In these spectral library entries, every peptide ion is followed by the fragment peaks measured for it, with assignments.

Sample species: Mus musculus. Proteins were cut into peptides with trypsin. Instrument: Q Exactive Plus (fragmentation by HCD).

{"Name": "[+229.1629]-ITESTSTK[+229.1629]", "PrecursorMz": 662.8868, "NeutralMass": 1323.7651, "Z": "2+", "m_z": [230.169, 376.274, 136.075, 642.031, 641.696, 343.253, 1167.639, 641.374, 315.258, 982.518, 175.118, 642.363, 883.481, 110.071, 1170.651, 501.320, 176.159, 502.281, 600.390, 856.436, 560.276, 186.152, 248.179, 173.149, 533.322, 188.159, 619.357, 636.021, 573.343, 564.353, 246.155, 752.432, 505.316, 235.118, 653.880, 622.328, 491.298, 490.776, 659.345, 640.873, 444.301, 588.837, 175.156, 210.025, 101.071, 477.320, 272.191, 876.420, 547.318, 158.092, 1166.640, 428.724, 562.337, 178.053, 229.166, 636.687, 660.378, 583.510, 875.972, 759.391, 695.887, 1095.603, 380.198, 830.448], "rel": [100, 56, 18, 17, 17, 15, 13, 11, 10, 10, 8, 7, 7, 7, 7, 7, 6, 6, 6, 6, 6, 6, 5, 5, 5, 5, 5, 5, 5, 4, 4, 4, 4, 4, 4, 4, 4, 4, 4, 4, 4, 4, 4, 4, 4, 4, 4, 4, 4, 3, 3, 3, 3, 3, 3, 3, 2, 2, 2, 2, 2, 2, 2, 2], "annotation": ["tag ion", "y1", "", "", "", "b1", "", "", "a1", "y7", "", "b4-H2O", "", "", "", "", "", "", "", "", "", "", "", "", "", "", "", "", "b3", "y3", "", "y5", "", "", "parent-H2O(2+)", "", "", "", "", "", "b2", "", "", "", "", "y2", "", "", "", "", "", "", "", "", "", "", "b4", "", "", "", "", "", "", "b6-H2O"]}
Certainty: 99%